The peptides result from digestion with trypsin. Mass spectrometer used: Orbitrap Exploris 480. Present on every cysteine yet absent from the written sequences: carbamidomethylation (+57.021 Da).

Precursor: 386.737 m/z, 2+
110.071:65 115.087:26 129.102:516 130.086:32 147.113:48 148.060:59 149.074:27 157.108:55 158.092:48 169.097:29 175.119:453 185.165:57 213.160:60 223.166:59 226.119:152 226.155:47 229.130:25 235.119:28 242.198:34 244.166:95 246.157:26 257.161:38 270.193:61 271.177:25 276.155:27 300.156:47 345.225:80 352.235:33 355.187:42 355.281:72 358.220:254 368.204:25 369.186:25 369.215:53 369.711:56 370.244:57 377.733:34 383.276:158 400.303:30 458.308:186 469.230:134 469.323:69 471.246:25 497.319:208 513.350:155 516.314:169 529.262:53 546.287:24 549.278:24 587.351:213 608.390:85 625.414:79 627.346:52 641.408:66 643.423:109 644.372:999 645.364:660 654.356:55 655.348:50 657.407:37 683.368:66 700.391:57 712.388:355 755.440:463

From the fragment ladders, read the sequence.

The neutral mass of the precursor (m/z 386.737, 2+) is 771.459 Da.

y ladder, starting at 19.018 for water plus a proton, read from the C-terminus:
y1 175.119: +156.101 = R
y2 246.157: +71.038 = A
y3 345.225: +99.068 = V
y4 458.308: +113.083 = L/I
y5 587.351: +129.043 = E
y6 644.372: +57.021 = G
From the last y ion to the intact peptide (MH+): 128.09 = K

Peptide: KGEIVAR | calculated mass: 771.460 Da. The steps do not tell L from I, so the letters chosen there are not shown by the ladders.

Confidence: 0.99
Fragment matches: y6+ (644.372); y1+ (175.119); y5+ (587.351); y4+ (458.308); y3+ (345.225); y1-H2O+ (157.108); y6-NH3+ (627.346); y1-NH3+ (158.092); int(GEI) (300.156); parent-H2O++ (377.733); b2-NH3+ (169.097); y2+ (246.157); y2-NH3+ (229.130)